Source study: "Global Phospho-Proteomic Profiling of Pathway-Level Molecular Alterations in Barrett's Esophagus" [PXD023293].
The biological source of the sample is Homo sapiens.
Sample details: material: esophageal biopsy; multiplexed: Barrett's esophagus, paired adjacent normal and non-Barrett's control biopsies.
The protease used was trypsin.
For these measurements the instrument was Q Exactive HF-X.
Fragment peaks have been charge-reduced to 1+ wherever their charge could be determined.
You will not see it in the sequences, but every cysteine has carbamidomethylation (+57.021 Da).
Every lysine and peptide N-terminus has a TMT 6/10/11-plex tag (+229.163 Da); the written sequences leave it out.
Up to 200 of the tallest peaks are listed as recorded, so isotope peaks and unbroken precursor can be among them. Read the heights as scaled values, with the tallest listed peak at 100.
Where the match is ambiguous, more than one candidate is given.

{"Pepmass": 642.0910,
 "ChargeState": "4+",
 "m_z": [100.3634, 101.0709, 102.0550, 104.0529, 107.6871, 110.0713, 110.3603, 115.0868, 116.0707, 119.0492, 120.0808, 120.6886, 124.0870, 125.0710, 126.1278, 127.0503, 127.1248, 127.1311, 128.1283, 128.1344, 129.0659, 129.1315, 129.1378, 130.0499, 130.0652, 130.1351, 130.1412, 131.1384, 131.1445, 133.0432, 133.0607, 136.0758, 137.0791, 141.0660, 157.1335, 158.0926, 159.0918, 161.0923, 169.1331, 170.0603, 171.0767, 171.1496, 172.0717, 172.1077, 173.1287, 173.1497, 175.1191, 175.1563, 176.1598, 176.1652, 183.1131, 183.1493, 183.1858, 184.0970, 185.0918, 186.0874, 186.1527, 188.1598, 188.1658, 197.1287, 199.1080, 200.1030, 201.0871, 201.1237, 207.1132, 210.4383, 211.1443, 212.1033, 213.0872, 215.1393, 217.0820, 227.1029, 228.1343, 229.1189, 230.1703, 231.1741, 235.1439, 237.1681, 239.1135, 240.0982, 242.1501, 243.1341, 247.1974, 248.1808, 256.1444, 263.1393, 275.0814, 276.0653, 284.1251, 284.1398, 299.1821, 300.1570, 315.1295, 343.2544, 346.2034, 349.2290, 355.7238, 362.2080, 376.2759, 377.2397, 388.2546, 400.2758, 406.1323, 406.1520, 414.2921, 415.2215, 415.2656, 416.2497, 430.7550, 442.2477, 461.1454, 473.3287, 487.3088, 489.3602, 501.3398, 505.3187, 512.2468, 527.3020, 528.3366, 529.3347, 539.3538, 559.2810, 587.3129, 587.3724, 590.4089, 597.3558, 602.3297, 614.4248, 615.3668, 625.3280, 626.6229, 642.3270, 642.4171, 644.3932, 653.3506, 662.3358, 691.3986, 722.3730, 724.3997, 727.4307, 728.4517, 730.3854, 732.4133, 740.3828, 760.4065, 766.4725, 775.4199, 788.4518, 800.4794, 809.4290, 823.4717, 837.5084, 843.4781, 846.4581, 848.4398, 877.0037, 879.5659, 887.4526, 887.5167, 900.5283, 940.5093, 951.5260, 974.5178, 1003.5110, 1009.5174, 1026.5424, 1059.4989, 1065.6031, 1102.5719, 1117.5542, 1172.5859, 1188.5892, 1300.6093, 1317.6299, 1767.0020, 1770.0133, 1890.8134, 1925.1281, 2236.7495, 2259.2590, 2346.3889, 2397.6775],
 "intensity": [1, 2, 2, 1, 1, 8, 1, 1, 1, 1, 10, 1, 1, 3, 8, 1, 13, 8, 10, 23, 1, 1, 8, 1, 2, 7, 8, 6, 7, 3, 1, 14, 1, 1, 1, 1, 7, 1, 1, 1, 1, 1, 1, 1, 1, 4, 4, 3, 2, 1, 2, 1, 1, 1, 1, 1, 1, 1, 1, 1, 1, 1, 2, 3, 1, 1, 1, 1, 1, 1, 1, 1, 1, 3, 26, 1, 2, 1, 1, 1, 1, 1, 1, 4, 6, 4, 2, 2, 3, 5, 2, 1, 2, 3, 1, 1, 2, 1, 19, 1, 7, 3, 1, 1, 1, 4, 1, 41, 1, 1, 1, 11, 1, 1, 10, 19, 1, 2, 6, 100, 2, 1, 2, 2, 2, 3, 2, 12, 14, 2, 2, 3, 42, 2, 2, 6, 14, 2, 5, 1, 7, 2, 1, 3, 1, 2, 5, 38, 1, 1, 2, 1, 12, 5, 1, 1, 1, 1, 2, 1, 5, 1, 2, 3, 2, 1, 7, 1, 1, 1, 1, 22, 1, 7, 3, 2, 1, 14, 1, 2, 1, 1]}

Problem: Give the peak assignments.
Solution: 376.2759 = y1 +K, 505.3187 = y2 +E, 691.3986 = y3 +W, 346.2034 = y3^2, 788.4518 = y4 +P, 887.5167 = y5 +V, 343.2544 = b1 +L, 400.2758 = b2 +G, 528.3366 = b3 +Q, 615.3668 = b4 +S, 728.4517 = b5 +L, 843.4781 = b6 +D, 1003.5110 = b7 +C, 1117.5542 = b8 +N, 1188.5892 = b9 +A, 1317.6299 = b10 +E, 487.3088 = y2-18, 597.3558 = b4-18, 1300.6093 = b10-17, 587.3724 = a4, 300.1570 = internal AEV, 315.1295 = internal NAE, 362.2080 = internal VYV, 461.1454 = internal DCNA, 512.2468 = internal VPWE, 101.0709 = Imm-Q, 102.0550 = Imm-E, 133.0432 = Imm-C(cam), 136.0758 = Imm-Y, 159.0918 = Imm-W, 230.1703 = cleaved tag, 126.1278 = reporter, 127.1248 = reporter, 127.1311 = reporter, 128.1283 = reporter, 128.1344 = reporter, 129.1315 = reporter, 129.1378 = reporter, 130.1351 = reporter, 130.1412 = reporter, 131.1384 = reporter, 131.1445 = reporter, 137.0791 = Imm-Y 13C, 231.1741 = cleaved tag 13C

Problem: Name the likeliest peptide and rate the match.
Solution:
- LGQSLDCNAEVYVVPWEK, probability 99%

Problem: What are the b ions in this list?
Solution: b1, b2, b3, b4, b5, b6, b7, b8, b9 and b10.

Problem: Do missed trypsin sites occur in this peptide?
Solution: It has none.